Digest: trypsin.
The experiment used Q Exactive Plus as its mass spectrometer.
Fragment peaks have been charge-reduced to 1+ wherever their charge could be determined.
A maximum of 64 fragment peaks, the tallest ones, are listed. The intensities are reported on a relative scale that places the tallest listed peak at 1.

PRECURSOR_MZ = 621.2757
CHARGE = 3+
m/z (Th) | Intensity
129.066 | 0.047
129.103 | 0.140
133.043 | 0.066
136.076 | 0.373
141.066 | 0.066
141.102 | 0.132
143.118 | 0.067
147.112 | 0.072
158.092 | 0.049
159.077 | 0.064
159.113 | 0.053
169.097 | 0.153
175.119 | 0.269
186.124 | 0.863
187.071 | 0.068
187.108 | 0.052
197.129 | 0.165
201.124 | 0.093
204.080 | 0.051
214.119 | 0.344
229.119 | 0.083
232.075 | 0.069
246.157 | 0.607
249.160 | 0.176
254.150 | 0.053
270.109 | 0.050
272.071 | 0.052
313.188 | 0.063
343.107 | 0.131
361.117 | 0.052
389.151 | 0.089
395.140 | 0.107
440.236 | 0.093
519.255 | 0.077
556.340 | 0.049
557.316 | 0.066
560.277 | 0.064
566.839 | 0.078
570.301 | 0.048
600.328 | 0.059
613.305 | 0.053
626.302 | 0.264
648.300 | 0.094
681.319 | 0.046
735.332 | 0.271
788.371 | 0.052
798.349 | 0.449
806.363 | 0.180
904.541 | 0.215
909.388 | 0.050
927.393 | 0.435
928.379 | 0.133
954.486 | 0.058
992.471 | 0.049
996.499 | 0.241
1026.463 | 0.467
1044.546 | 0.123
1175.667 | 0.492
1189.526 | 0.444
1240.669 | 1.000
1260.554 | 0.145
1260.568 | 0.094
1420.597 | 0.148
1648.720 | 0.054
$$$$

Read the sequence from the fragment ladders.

Neutral precursor mass: 1860.805 Da, from m/z 621.2757 at charge 3+.

y ladder, read from the C-terminal end, beginning with water plus a proton (19.018):
y1 175.119: +156.101 = R
y2 246.157: +71.038 = A
y3 440.236: +194.079 = H(+57.02)
y(n) 626.302: +186.066 = a gap (could be W, or A + D, or E + G, in either order)
y(n) 798.349: +172.047 = a gap (could be D + G, in either order)
y(n) 927.393: +129.044 = E
y(n) 1026.463: +99.070 = V
y(n) 1189.526: +163.063 = Y
y(n) 1260.554: +71.028 = A
y(n) 1420.597: +160.043 = C(+57.02)
y(n) 1648.720: +228.123 = a gap (could be D + L/I, or E + V, in either order)
MH+ - last y ion: 213.09 = a gap (could be N + V, in either order)

b series | from N-terminus | start H+ (1.007):
b2 214.119: +213.112 = a gap (could be G + R, or N + V, in either order)
b3 313.188: +99.069 = V

Between the cleavages of b 313.188 and y 1420.597, by the precursor mass: 129.03 = E

Reading, N- to C-terminus: [213.112 Da]VEC[+57.0215]AYVE[172.047 Da][186.066 Da]H[+57.0215]AR (unresolved stretches are given as masses).

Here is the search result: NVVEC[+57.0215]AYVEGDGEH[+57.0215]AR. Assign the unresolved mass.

213.112 = NV (calculated 213.111)
172.047 = GD (calculated 172.048)
186.066 = GE (calculated 186.064)
Calculated mass 1860.806 Da; observed 1860.805 Da.

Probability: 90%
Peak assignments:
133.043  immonium C(cam)
136.076  immonium Y
158.092  y1-NH3+
159.077  internal EG-CO
175.119  y1+
186.124  a2+
187.071  internal EG
201.124  internal VE-CO
204.080  internal C[+57.0215]A-CO
214.119  b2+
229.119  internal VE
232.075  internal C[+57.0215]A
246.157  y2+
313.188  b3+
343.107  internal EC[+57.0215]A-H2O
361.117  internal EC[+57.0215]A
389.151  internal VEC[+57.0215]
395.140  internal C[+57.0215]AY
440.236  y3+
626.302  y5+
798.349  y7+
909.388  y8-H2O+
927.393  y8+
1026.463  y9+
1189.526  y10+
1260.554  y11+
1420.597  y12+
1648.720  y14+